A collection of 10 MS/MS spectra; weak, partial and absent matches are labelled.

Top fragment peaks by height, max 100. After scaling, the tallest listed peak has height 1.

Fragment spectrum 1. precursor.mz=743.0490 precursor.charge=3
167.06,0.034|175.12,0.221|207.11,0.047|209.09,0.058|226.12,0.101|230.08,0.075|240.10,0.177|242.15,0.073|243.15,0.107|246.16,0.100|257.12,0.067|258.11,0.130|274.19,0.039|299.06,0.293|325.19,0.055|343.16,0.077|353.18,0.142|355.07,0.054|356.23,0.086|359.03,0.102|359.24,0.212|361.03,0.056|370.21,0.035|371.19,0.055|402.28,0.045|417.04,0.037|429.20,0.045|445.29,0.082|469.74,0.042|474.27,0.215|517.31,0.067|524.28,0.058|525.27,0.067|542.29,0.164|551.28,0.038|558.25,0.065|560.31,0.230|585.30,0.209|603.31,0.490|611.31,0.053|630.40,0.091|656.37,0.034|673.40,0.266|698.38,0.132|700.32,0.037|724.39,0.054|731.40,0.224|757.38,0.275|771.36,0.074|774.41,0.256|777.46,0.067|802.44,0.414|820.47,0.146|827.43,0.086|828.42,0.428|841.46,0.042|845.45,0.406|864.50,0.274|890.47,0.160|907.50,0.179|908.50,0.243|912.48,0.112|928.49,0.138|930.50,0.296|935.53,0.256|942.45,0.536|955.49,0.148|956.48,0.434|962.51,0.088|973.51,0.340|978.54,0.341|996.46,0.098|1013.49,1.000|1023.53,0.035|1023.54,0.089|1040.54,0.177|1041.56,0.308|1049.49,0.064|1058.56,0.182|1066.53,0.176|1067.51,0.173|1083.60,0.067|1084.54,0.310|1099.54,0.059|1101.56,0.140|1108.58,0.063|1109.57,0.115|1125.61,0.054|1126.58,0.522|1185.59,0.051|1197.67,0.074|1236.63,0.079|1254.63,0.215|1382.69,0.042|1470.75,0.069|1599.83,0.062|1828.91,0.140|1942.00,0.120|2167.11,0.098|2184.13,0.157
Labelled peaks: 175.12 y1 +R, 246.16 y2 +A, 359.24 y3 +L, 474.27 y4 +D, 603.31 y5 +E, 774.41 y6 +K(+43.01), 845.45 y7 +A, 973.51 y8 +Q, 1101.56 y9 +Q, 243.15 b2 +NK, 356.23 b3 +L, 585.30 b5 +ND, 698.38 b6 +L, 827.43 b7 +E, 942.45 b8 +D, 1013.49 b9 +A, 1126.58 b10 +L, 1254.63 b11 +Q, 1382.69 b12 +Q, 757.38 y6-17, 828.42 y7-17, 955.49 y8-18, 956.48 y8-17, 1084.54 y9-17, 542.29 y9-18^2, 226.12 b2-17, 996.46 b9-17, 1236.63 b11-18, 230.08 int. ND, 242.15 int. LQ, 257.12 int. QQ, 343.16 int. LND, 370.21 int. LQQ, 429.20 int. LEDA
Candidate: NKLNDLEDALQQAK(+43.01)EDLAR (fairly high, 90%)
Theoretical neutral mass: 2226.1240 Da
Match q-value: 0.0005
Neutral mass: 2226.125 Da

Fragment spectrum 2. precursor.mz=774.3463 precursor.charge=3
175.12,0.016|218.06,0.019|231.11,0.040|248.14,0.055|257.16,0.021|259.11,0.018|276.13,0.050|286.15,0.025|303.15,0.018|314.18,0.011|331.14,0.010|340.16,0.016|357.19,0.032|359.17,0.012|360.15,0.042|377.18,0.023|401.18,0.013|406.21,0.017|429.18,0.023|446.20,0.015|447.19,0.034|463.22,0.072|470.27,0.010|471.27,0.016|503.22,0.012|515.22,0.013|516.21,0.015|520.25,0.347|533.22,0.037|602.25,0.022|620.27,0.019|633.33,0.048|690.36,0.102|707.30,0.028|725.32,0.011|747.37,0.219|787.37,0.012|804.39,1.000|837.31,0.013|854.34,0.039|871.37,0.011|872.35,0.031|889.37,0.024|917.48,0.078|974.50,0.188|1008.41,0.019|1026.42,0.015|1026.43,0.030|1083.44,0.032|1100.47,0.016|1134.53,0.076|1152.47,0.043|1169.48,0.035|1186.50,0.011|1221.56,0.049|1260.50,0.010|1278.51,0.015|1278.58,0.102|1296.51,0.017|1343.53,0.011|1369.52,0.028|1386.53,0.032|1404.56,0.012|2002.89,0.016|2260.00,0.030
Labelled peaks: 175.12 y1 +R, 406.21 y4 +GSS, 463.22 y5 +G, 520.25 y6 +G, 633.33 y7 +I, 690.36 y8 +G, 747.37 y9 +G, 804.39 y10 +G, 917.48 y11 +I, 974.50 y12 +G, 1134.53 y13 +C(+57.02), 1221.56 y14 +S, 1278.58 y15 +G, 276.13 b2 +QF, 377.18 b3 +T, 872.35 b8, 1100.47 b10 +K(+43.01)G, 1404.56 b13 +SC(+57.02)G, 503.22 y6-17, 787.37 y10-17, 259.11 b2-17, 359.17 b3-18, 360.15 b3-17, 446.20 b4-18, 620.27 b6-18, 707.30 b7-18, 854.34 b8-18, 1026.42 b9-17, 1083.44 b10-17, 1169.48 b11-18, 1386.53 b13-18, 248.14 a2, 218.06 int. C(+57.02)G, 331.14 int. C(+57.02)GI
Candidate: QFTSSSSM(+15.99)K(+43.01)GSC(+57.02)GIGGGIGGGSSR (fairly high, 90%)
Theoretical neutral mass: 2320.0172 Da
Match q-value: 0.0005
Neutral mass: 2320.017 Da

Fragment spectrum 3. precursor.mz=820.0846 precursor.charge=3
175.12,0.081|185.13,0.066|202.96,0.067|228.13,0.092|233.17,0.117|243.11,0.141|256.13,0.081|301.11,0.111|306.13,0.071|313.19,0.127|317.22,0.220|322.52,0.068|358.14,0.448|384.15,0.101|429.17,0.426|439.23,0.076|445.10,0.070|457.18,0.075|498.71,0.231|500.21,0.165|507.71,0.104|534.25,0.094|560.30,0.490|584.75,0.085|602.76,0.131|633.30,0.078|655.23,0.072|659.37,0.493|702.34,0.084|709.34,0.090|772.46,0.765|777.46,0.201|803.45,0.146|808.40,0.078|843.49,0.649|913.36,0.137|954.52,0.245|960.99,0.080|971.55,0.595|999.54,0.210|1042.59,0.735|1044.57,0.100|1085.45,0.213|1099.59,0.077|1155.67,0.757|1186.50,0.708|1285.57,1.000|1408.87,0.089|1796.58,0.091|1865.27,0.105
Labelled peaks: 317.22 y3 +GLK, 560.30 y5 +NE, 659.37 y6 +V, 772.46 y7 +I, 843.49 y8 +A, 971.55 y9 +Q, 1042.59 y10 +A, 1155.67 y11 +L, 243.11 b2 +(+57.02)-AN, 358.14 b3 +D, 429.17 b4 +A, 500.21 b5 +A, 954.52 y9-17, 655.23 b7-17, 913.36 b10-18, 1085.45 b12-18, 1186.50 b13-18, 1285.57 b14-18, 185.13 int. LA, 301.11 int. NDA, 313.19 int. LAQ
Candidate: (+57.02)-ANDAAGDGTTTATVLAQAIVNEGLK (medium, 65%); something else (very low, 35%)
Neutral mass: 2457.232 Da

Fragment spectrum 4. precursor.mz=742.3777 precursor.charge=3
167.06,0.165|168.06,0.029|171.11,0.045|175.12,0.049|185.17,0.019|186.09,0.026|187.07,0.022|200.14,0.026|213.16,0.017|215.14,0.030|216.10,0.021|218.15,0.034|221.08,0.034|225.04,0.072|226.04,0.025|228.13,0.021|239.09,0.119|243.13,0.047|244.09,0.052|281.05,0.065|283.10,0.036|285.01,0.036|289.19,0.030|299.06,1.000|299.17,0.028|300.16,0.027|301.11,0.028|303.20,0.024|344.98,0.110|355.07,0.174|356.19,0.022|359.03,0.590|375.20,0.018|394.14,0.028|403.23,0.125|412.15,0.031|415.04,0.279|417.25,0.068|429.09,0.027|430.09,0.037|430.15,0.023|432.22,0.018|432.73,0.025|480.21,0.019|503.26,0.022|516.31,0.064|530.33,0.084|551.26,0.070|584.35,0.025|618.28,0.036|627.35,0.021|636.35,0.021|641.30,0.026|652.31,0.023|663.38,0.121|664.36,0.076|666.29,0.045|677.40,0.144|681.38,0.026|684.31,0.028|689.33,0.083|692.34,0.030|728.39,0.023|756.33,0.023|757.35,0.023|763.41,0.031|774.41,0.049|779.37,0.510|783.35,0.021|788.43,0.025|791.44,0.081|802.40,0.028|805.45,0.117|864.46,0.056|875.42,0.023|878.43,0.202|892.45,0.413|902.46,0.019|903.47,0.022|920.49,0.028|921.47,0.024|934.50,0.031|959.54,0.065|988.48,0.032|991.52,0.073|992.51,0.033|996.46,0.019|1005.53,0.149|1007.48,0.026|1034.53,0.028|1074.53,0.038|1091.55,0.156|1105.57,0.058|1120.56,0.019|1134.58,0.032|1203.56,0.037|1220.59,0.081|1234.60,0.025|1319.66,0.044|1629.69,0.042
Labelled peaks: nothing assigned
Candidate: unknown
Neutral mass: 2224.111 Da

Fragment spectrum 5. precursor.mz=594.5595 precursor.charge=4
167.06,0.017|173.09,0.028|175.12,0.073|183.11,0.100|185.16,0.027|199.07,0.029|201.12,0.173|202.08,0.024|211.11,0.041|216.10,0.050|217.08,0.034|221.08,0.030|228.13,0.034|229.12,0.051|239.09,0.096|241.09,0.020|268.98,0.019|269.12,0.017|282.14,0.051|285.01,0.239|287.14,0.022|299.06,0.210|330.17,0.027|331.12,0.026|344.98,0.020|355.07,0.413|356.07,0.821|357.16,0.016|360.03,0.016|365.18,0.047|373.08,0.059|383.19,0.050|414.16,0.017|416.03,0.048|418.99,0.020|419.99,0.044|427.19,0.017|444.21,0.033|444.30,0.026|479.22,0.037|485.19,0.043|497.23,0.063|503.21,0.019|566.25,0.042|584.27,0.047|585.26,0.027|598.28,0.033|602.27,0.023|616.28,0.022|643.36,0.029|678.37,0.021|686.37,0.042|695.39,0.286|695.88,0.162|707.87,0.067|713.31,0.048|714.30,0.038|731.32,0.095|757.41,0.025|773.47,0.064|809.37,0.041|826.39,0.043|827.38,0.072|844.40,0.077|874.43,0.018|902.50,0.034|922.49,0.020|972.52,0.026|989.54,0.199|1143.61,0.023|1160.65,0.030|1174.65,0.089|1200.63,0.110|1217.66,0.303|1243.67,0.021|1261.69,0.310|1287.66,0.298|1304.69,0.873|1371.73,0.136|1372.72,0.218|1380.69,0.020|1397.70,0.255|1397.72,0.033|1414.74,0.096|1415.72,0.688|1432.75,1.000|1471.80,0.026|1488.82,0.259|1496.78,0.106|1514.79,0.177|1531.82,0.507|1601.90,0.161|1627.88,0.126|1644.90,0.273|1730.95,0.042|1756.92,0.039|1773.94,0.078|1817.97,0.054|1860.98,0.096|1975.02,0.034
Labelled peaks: 175.12 y1 +R, 444.30 y3 +LR, 773.47 y6 +ISE, 902.50 y7 +E, 989.54 y8 +S, 1160.65 y9 +K(+43.01), 1217.66 y10 +G, 1304.69 y11 +S, 1432.75 y12 +Q, 1531.82 y13 +V, 1644.90 y14 +L, 1773.94 y15 +E, 1860.98 y16 +S, 1975.02 y17 +N, 229.12 b2 +EV, 602.27 b6, 731.32 b7 +E, 844.40 b8 +L, 643.36 y5-17, 972.52 y8-17, 1143.61 y9-17, 1200.63 y10-17, 1287.66 y11-17, 1414.74 y12-18, 1415.72 y12-17, 707.87 y12-18^2, 1514.79 y13-17, 757.41 y13-18^2, 1627.88 y14-17, 1756.92 y15-17, 211.11 b2-18, 282.14 b3-18, 383.19 b4-18, 497.23 b5-18, 584.27 b6-18, 585.26 b6-17, 713.31 b7-18, 714.30 b7-17, 826.39 b8-18, 827.38 b8-17, 201.12 a2, 173.09 int. AT, 199.07 int. SE-18, 202.08 int. NS, 216.10 int. TN, 217.08 int. SE, 228.13 int. VQ, 269.12 int. ATN-18, 287.14 int. ATN, 330.17 int. SEL, 331.12 int. NSE, 444.21 int. NSEL
Candidate: EVATNSELVQSGK(+43.01)SEISELRR (low, 50%); something else (low, 50%)
Neutral mass: 2374.209 Da

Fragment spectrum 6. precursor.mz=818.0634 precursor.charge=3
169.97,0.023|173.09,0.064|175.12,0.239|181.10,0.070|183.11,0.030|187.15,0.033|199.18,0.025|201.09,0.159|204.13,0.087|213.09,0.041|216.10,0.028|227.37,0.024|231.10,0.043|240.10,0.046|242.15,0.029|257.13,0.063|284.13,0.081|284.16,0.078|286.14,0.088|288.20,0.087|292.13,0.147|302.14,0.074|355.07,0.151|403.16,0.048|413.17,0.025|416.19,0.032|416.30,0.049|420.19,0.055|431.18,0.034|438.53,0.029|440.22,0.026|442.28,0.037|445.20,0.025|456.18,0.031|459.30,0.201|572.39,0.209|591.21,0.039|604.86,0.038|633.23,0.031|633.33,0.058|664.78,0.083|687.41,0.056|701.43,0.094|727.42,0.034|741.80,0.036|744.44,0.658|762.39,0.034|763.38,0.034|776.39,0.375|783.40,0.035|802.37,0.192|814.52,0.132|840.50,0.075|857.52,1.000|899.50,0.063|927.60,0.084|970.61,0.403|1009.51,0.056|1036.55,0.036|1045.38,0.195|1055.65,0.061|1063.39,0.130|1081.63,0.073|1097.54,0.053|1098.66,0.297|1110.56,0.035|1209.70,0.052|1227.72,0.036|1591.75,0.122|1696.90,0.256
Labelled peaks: 175.12 y1 +R, 288.20 y2 +I, 744.44 y5 +DIK(+100.02), 857.52 y6 +L, 970.61 y7 +L, 1098.66 y8 +Q, 201.09 b2 +AE, 302.14 b3 +T, 431.18 b4 +E, 591.21 b5 +C(+57.02), 1063.39 b9, 840.50 y6-17, 1081.63 y8-17, 1209.70 y9-17, 604.86 y9-18^2, 284.13 b3-18, 413.17 b4-18, 1045.38 b9-18, 173.09 a2, 213.09 int. ET-18, 216.10 int. NT, 231.10 int. ET, 257.13 int. QQ, 292.13 int. YQ, 420.19 int. YQQ
Candidate: AETEC(+57.02)QNTEYQQLLDIK(+100.02)IR (fairly high, 90%)
Theoretical neutral mass: 2451.1588 Da
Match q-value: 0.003
Neutral mass: 2451.168 Da

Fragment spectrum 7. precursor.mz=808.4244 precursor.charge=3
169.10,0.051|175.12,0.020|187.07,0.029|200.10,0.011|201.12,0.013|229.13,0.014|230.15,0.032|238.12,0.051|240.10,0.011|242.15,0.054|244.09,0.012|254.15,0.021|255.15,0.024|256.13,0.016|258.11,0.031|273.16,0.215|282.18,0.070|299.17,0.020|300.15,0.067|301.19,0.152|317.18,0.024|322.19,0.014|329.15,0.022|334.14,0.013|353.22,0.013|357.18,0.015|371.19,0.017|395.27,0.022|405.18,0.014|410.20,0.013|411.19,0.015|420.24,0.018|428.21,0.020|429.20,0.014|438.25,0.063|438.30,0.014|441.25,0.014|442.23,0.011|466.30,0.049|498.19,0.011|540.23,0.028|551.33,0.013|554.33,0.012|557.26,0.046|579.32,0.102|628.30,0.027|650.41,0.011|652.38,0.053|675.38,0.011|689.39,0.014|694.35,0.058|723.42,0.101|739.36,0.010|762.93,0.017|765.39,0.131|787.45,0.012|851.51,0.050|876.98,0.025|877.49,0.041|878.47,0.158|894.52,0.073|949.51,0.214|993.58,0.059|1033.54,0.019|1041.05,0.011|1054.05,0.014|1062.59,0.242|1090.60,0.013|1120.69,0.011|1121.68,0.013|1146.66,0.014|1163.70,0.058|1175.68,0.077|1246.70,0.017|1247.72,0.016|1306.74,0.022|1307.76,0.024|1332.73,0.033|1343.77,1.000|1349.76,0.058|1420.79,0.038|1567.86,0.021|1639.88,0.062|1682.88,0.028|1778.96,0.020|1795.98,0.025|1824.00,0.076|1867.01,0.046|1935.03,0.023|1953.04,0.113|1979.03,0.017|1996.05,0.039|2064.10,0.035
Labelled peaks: 301.19 y3 +PGK, 438.25 y4 +H, 551.33 y5 +I, 652.38 y6 +T, 723.42 y7 +A, 894.52 y8 +K(+43.01), 993.58 y9 +V, 1163.70 y11 +GL, 1349.76 y13 +GE, 675.38 y13^2, 1420.79 y14 +A, 1567.86 y15 +F, 1682.88 y16 +D, 1795.98 y17 +L, 1867.01 y18 +A, 1996.05 y19 +E, 187.07 b2 +AD, 300.15 b3 +L, 428.21 b4 +Q, 557.26 b5 +E, 628.30 b6 +A, 420.24 y4-18, 877.49 y8-17, 1146.66 y11-17, 1332.73 y13-17, 1778.96 y17-17, 1979.03 y19-17, 1054.05 y20-17^2, 410.20 b4-18, 411.19 b4-17, 540.23 b5-17, 240.10 int. AGE-18, 244.09 int. GEG, 258.11 int. AGE, 329.15 int. QEA, 334.14 int. DFA, 357.18 int. DLQ, 371.19 int. LQE, 405.18 int. FAGE, 442.23 int. LQEA
Candidate: ADLQEALDFAGEGLVK(+43.01)ATIHPGK (fairly high, 90%)
Theoretical neutral mass: 2422.2492 Da
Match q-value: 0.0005
Neutral mass: 2422.251 Da

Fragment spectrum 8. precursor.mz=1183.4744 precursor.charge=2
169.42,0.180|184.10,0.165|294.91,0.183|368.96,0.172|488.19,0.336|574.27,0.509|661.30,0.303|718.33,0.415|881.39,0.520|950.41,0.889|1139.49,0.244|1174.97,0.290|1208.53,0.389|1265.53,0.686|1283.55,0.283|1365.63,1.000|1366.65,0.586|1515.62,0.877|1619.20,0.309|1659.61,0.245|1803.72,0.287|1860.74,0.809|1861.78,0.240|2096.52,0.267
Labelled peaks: nothing assigned
Candidate: unidentified
Neutral mass: 2364.934 Da

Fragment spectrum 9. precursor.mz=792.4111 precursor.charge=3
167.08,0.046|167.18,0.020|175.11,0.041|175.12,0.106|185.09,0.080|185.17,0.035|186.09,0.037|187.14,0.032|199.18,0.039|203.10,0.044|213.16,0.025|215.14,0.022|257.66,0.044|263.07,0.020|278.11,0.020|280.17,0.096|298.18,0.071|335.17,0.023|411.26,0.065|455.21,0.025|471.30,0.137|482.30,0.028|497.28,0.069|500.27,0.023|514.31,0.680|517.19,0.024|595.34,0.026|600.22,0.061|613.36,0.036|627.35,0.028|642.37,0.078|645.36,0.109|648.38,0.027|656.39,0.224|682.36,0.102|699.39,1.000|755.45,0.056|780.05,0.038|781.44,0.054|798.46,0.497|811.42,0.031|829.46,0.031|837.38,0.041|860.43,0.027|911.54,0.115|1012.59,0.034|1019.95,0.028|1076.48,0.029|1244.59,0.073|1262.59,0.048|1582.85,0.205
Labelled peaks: 175.12 y1 +R, 514.31 y4 +PAK(+43.01), 257.66 y4^2, 642.37 y5 +Q, 699.39 y6 +G, 798.46 y7 +V, 911.54 y8 +L, 1012.59 y9 +T, 203.10 b2 +TT, 500.27 b5 +PSI, 613.36 b6 +I, 497.28 y4-17, 682.36 y6-17, 781.44 y7-17, 185.09 b2-18, 175.11 a2, 185.17 int. LV-28, 186.09 int. GQ, 187.14 int. TL-28, 213.16 int. LV, 215.14 int. TL, 280.17 int. PSI-18, 298.18 int. PSI, 411.26 int. PSII, 645.36 int. PSIIAY
Candidate: TTPSIIAYTNDGETLVGQPAK(+43.01)R (low, 40%); something else (low, 60%)
Neutral mass: 2374.211 Da

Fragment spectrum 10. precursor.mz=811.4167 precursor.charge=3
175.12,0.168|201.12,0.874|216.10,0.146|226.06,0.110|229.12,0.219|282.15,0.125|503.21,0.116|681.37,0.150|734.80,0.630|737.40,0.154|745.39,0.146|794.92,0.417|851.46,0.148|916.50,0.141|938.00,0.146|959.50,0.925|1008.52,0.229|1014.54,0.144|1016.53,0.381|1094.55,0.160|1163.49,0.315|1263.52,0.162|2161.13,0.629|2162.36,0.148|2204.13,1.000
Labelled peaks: 175.12 y1 +R, 681.37 y11^2, 745.39 y12^2 +Q, 794.92 y13^2 +V, 851.46 y14^2 +L, 959.50 y16^2 +SE, 1016.53 y17^2 +N, 2204.13 y19 +AT, 229.12 b2 +EV, 282.15 b3-18, 201.12 a2, 216.10 int. TN
Candidate: EVATNSELVQSGK(+100.02)SEISELRR (very low, 35%); something else (medium, 65%)
Neutral mass: 2431.228 Da

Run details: Source organism: Pseudomonas aeruginosa BWHPSA046. The proteins were cleaved with trypsin. The instrument in this experiment was Q Exactive Plus. The software merged each recognised isotope cluster into one peak at charge 1.